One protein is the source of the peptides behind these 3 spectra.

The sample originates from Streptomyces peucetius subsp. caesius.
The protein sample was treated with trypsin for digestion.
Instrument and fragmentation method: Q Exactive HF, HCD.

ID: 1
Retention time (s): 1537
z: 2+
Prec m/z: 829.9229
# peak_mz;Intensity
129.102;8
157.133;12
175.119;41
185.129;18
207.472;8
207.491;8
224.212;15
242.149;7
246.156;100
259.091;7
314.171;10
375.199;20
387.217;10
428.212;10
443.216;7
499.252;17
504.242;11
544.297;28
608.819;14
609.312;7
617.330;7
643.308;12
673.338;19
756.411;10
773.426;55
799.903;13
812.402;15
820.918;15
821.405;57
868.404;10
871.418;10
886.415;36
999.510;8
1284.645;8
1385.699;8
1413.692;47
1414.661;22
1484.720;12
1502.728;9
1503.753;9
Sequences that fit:
1) LAEEEAKDLREEAR (prob. 99%)
Peaks accounted for: 246.156 y2, 821.405 prec-17^2, 773.426 y6, 1413.692 b12, 175.119 y1, 886.415 b8, 544.297 y9^2, 375.199 y3, 673.338 y11^2, 185.129 b2, 820.918 prec-18^2, 608.819 y10^2, 157.133 a2, 1484.720 b13, 504.242 y4, 314.171 b3, 868.404 b8-18, 1284.645 b11, 1385.699 a12, 999.510 b9, 443.216 b4, 259.091 internal EE

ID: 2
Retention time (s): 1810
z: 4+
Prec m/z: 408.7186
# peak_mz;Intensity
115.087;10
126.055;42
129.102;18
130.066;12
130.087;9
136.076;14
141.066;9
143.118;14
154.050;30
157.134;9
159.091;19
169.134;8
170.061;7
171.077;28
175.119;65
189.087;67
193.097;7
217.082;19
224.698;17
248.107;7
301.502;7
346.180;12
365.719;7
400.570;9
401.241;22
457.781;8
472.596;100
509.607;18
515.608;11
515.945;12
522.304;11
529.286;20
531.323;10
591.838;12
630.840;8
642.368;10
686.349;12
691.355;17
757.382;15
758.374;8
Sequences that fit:
1) SESERELAALTNRR (prob. 99%)
Peaks accounted for: 472.596 y12^3, 189.087 a2, 175.119 y1, 401.241 y7^2, 529.286 y4-17, 217.082 b2, 515.945 y13^3 iso1, 591.838 y10-17^2, 522.304 y9^2, 515.608 y13^3, 642.368 y5-17, 400.570 y10^3, 457.781 y8^2, 365.719 y6^2

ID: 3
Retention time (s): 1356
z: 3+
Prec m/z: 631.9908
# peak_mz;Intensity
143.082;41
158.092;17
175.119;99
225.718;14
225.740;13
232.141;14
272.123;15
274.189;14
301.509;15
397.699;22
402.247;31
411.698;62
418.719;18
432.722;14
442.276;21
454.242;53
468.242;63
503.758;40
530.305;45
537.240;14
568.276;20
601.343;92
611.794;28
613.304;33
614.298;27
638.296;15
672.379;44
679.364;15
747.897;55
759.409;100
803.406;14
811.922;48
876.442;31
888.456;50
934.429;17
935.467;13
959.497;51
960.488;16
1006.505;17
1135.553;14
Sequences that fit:
1) AAEQHRELAESAAQQVR (prob. 99%)
Peaks accounted for: 759.409 y7, 175.119 y1, 601.343 y5, 468.242 b8^2, 411.698 b7^2, 747.897 y13^2, 959.497 y9, 888.456 y8, 811.922 y14^2, 530.305 y4, 672.379 y6, 143.082 b2, 503.758 b9^2, 876.442 y15^2, 402.247 y3, 611.794 b11^2, 568.276 b10^2, 1006.505 b9, 158.092 y1-17, 679.364 y12^2, 272.123 b3, 803.406 y14-17^2, 537.240 b5, 1135.553 b10, 274.189 y2, 935.467 b8

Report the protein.
Cellulose-binding protein (OGH68_25175, A0ABY6IFF8).

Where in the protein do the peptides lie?
LAEEEAKDLREEAR (81-94), AAEQHRELAESAAQQVR (96-112), SESERELAALTNRR (255-268).

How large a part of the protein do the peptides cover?
Of 312 residues, they cover 45 (14%).